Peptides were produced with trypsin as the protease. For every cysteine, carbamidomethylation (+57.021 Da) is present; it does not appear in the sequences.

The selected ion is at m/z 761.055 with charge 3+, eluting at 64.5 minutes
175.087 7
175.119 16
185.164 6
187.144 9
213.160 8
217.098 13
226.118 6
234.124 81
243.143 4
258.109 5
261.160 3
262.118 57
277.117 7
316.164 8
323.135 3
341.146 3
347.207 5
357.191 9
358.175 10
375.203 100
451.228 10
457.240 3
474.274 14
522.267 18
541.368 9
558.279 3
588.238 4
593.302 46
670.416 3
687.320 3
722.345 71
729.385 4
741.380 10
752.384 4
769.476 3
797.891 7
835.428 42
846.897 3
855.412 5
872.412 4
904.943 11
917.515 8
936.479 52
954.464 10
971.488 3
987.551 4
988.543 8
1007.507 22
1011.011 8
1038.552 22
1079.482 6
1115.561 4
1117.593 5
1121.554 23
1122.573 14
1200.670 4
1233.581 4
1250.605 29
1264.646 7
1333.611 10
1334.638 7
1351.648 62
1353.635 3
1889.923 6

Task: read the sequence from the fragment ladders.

The precursor m/z of 761.055 at charge 3+ translates to a neutral mass of 2280.143 Da.

y ladder, starting at 19.018 for water plus a proton, read from the C-terminus:
y1 175.119: +156.101 = R
y3 451.228: +276.109 = possibly E + F (order not shown)
y4 522.267: +71.039 = A
y5 593.302: +71.035 = A
y6 722.345: +129.043 = E
y7 835.428: +113.083 = L/I
y8 936.479: +101.051 = T
y9 1007.507: +71.028 = A
y10 1121.554: +114.047 = N
y11 1250.605: +129.051 = E
y12 1351.648: +101.043 = T
Step from the last y ion to MH+: 929.50 = unidentified residues

The b-ion series, read from the N-terminus, with a start of 1.007 (one proton):
b2 262.118: +261.111 = possibly F + N (order not shown)
b3 375.203: +113.085 = L/I
b4 474.274: +99.071 = V

Across the two ladders, b 474.274 to the complement of y 1351.648: 456.24 = unidentified residues

Sequence with mass gaps: [261.111]LV[456.24]TENATLEAA[276.109]R. L is written for L/I.

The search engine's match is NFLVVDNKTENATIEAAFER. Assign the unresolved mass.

261.111 Da is NF, whose residues add up to 261.111.
456.24 Da is VDNK, whose residues add up to 456.233.
276.109 Da is FE, whose residues add up to 276.111.
The whole peptide comes to 2280.139 Da, against 2280.143 measured.

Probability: 99%
Assignments: 175.119: y1, 185.164: internal LV-CO, 213.160: internal LV, 226.118: y3^2, 234.124: a2, 243.143: internal NK, 261.160: internal FL, 262.118: b2, 277.117: internal FE, 347.207: a3, 357.191: b3-H2O, 358.175: b3-NH3, 375.203: b3, 451.228: y3, 457.240: b4-NH3, 474.274: b4, 522.267: y4, 593.302: y5, 722.345: y6, 835.428: y7, 936.479: y8, 1007.507: y9, 1121.554: y10, 1233.581: y11-NH3, 1250.605: y11, 1351.648: y12, 1889.923: y17-NH3